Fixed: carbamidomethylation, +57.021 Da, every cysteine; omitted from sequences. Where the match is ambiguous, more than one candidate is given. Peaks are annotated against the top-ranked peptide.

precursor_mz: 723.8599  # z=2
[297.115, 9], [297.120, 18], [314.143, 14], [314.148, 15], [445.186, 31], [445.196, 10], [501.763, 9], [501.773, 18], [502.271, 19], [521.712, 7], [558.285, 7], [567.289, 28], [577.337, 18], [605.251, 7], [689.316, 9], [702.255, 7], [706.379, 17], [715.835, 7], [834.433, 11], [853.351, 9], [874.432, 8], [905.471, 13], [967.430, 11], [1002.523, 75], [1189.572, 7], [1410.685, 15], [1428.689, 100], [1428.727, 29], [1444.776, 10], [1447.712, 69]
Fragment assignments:
ion	m/z
y9	1002.523
b4	445.186
y10++	567.289
b3-NH3	297.120
y5	577.337
y6	706.379
b3	314.148
y8	905.471
y7	834.433
b9	967.430
y9++	501.763
b8-NH3	853.351
y10-H2O++	558.285
Best candidate: QGQMPAQEPYLGK
How sure: very high, 99%
Lower-ranked matches: none
Modifications: none | Molecular formula: C63H99N17O20S | Theoretical neutral mass: 1445.6973 Da | Precursor error: +5.5 ppm | Intensity explained: 43% | Cleavages seen: 7 of 12 | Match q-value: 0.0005 | Observed mass: 1445.705 Da | Order not fixed by the main ion series: Q1-Q3, Y10-K13

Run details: Digestion enzyme: trypsin. Run on timsTOF HT.